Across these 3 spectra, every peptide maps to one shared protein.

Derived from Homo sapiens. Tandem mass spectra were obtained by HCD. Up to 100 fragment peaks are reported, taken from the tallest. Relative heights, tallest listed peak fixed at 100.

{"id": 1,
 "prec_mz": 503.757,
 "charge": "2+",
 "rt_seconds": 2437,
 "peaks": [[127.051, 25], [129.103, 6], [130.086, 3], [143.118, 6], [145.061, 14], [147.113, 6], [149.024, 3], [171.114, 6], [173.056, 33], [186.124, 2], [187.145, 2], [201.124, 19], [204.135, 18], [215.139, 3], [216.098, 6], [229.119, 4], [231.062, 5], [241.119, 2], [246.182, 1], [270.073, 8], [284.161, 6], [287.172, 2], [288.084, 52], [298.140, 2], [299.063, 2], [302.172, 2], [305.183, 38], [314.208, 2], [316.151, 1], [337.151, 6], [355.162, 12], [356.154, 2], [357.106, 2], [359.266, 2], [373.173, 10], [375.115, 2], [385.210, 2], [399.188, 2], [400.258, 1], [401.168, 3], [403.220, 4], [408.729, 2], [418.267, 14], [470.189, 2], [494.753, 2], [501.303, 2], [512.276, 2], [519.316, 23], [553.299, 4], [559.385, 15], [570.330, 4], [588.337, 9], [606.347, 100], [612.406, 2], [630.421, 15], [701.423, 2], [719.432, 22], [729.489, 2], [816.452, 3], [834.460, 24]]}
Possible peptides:
  GDDLSTLTGK (confidence 0.99)
Ions assigned: 147.113 -> y1, 204.135 -> y2, 305.183 -> y3, 418.267 -> y4, 519.316 -> y5, 606.347 -> y6, 719.432 -> y7, 834.460 -> y8, 173.056 -> b2, 288.084 -> b3, 401.168 -> b4, 129.103 -> y1-H2O, 130.086 -> y1-NH3, 186.124 -> y2-H2O, 287.172 -> y3-H2O, 400.258 -> y4-H2O, 501.303 -> y5-H2O, 588.337 -> y6-H2O, 701.423 -> y7-H2O, 816.452 -> y8-H2O, 408.729 -> y8-H2O²⁺, 270.073 -> b3-H2O, 470.189 -> b5-H2O, 145.061 -> a2, 373.173 -> a4, 494.753 -> parent-H2O²⁺, 187.145 -> TL-CO internal, 201.124 -> LS internal, 215.139 -> TL internal, 229.119 -> DL internal, 231.062 -> DD internal, 284.161 -> LST-H2O internal, 298.140 -> DLS-H2O internal, 302.172 -> LST internal, 316.151 -> DLS internal, 403.220 -> STLT internal

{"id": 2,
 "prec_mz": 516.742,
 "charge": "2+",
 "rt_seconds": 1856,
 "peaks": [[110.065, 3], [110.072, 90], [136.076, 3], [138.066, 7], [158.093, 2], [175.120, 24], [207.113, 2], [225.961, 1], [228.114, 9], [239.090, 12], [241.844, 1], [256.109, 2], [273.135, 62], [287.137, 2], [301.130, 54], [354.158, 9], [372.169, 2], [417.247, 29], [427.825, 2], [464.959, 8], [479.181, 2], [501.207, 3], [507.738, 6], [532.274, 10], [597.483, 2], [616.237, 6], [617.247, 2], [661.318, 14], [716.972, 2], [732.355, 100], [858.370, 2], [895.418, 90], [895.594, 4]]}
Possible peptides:
  HYAEDLER (confidence 0.99)
Ions assigned: 175.120 -> y1, 417.247 -> y3, 532.274 -> y4, 661.318 -> y5, 732.355 -> y6, 895.418 -> y7, 301.130 -> b2, 372.169 -> b3, 501.207 -> b4, 616.237 -> b5, 858.370 -> b7, 158.093 -> y1-NH3, 287.137 -> y2-NH3, 354.158 -> b3-H2O, 273.135 -> a2, 507.738 -> parent-H2O²⁺, 479.181 -> YAED internal, 110.072 -> immonium H, 136.076 -> immonium Y

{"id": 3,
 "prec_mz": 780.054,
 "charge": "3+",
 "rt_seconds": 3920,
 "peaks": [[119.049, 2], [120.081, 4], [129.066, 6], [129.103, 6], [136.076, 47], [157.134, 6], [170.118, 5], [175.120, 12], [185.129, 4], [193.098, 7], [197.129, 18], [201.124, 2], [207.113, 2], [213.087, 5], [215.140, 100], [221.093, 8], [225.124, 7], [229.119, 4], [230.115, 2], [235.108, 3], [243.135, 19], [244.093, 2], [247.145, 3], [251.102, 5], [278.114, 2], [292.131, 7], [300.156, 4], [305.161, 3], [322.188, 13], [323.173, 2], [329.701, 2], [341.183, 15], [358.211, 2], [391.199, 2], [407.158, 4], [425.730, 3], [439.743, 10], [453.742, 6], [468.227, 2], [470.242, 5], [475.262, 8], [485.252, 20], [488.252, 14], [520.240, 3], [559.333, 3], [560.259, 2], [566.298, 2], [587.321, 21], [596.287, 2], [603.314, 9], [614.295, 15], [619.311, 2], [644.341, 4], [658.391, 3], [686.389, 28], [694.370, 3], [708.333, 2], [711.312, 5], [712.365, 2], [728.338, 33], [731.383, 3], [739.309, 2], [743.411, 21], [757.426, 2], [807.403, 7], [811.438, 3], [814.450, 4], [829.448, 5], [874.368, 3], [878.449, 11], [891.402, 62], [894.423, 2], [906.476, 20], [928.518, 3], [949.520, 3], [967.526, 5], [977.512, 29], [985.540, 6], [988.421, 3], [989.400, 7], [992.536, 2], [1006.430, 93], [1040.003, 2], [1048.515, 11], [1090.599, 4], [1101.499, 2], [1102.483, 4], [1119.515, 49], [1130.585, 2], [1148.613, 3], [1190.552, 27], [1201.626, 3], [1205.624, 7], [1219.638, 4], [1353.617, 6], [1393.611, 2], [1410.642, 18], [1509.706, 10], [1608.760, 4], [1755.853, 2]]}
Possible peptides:
  EIPDKFVVGYALDYNEYFR (confidence 0.99)
Ions assigned: 175.120 -> y1, 322.188 -> y2, 485.252 -> y3, 614.295 -> y4, 728.338 -> y5, 891.402 -> y6, 1006.430 -> y7, 1119.515 -> y8, 560.259 -> y8²⁺, 1190.552 -> y9, 1353.617 -> y10, 1410.642 -> y11, 1509.706 -> y12, 1755.853 -> y14, 1048.515 -> y17²⁺, 243.135 -> b2, 829.448 -> b7, 928.518 -> b8, 985.540 -> b9, 1148.613 -> b10, 1219.638 -> b11, 305.161 -> y2-NH3, 468.227 -> y3-NH3, 596.287 -> y4-H2O, 711.312 -> y5-NH3, 874.368 -> y6-NH3, 988.421 -> y7-H2O, 989.400 -> y7-NH3, 1101.499 -> y8-H2O, 1102.483 -> y8-NH3, 1393.611 -> y11-NH3, 1040.003 -> y17-NH3²⁺, 225.124 -> b2-H2O, 712.365 -> b6-H2O, 811.438 -> b7-H2O, 967.526 -> b9-H2O, 1130.585 -> b10-H2O, 1201.626 -> b11-H2O, 215.140 -> a2, 157.134 -> AL-CO internal, 185.129 -> AL internal, 193.098 -> GY-CO internal, 201.124 -> LD-CO internal, 207.113 -> YA-CO internal, 213.087 -> PD internal, 221.093 -> GY internal, 229.119 -> LD internal, 235.108 -> YA internal, 244.093 -> NE internal, 247.145 -> FV internal, 278.114 -> YN internal, 292.131 -> GYA internal, 300.156 -> ALD internal, 341.183 -> PDK internal, 391.199 -> DKF internal, 407.158 -> YNE internal, 488.252 -> PDKF internal, 587.321 -> PDKFV internal, 686.389 -> PDKFVV internal, 120.081 -> immonium F, 136.076 -> immonium Y

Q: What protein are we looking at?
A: Hypoxanthine-guanine phosphoribosyltransferase (HPRT1, P00492).

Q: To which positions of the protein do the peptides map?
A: HYAEDLER (27-34), GDDLSTLTGK (119-128), EIPDKFVVGYALDYNEYFR (182-200).

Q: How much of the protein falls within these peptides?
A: Residue count: 37 covered of 218 total (17%).